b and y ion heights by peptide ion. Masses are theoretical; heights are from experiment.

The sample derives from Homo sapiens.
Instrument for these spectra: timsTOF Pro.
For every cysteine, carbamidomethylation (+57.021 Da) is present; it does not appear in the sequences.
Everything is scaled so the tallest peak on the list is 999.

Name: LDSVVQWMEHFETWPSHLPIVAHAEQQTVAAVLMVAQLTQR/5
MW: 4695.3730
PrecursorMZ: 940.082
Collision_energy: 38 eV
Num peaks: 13
303.178 237 y2
404.225 440 y3
473.761 684 y8²⁺
517.309 694 y4
530.303 352 y9²⁺
645.368 437 y5
716.405 511 y6
815.473 999 y7
946.514 339 y8
1059.598 183 y9
1112.020 562 b18²⁺
1158.666 186 y10
1229.703 305 y11

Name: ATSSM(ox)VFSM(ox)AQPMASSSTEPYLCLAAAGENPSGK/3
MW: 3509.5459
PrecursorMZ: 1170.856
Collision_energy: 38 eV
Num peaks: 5
502.262 999 y5
593.260 684 b6
889.425 495 y17²⁺
1169.538 107 y23²⁺
1669.738 44 y32²⁺

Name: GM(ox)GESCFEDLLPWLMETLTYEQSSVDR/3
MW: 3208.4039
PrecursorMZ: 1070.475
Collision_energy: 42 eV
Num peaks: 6
476.246 575 y4
599.291 719 y10²⁺
691.337 546 y6
977.964 999 y16²⁺
983.443 187 y8
1298.622 460 y11

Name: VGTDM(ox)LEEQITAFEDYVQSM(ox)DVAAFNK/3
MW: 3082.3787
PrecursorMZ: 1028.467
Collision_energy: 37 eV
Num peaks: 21
408.224 595 y3
479.261 588 y4
520.207 424 b5
550.298 486 y5
563.763 794 y10²⁺
613.298 999 y11²⁺
633.291 459 b6
694.829 684 y12²⁺
762.334 622 b7
764.394 438 y7
816.864 691 y14²⁺
890.398 472 y15²⁺
891.376 705 b8
911.429 575 y8
976.441 123 y17²⁺
998.461 534 y9
1019.435 383 b9
1126.520 643 y10
1132.519 246 b10
1225.588 164 y11
1304.604 212 b12

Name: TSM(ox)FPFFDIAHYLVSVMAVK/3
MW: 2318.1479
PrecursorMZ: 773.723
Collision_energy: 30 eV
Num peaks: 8
336.122 771 b3
483.191 648 b4
634.359 701 y6
733.428 692 y7
870.463 789 y15²⁺
918.990 999 y16²⁺
989.407 386 b8
992.524 386 y17²⁺

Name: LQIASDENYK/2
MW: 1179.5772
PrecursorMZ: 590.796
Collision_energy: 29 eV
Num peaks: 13
242.150 471 b2
310.176 120 y2
355.234 225 b3
424.219 140 y3
426.271 57 b4
513.303 83 b5
553.262 111 y4
628.330 75 b6
668.289 62 y5
755.321 316 y6
826.358 353 y7
939.442 999 y8
1067.500 57 y9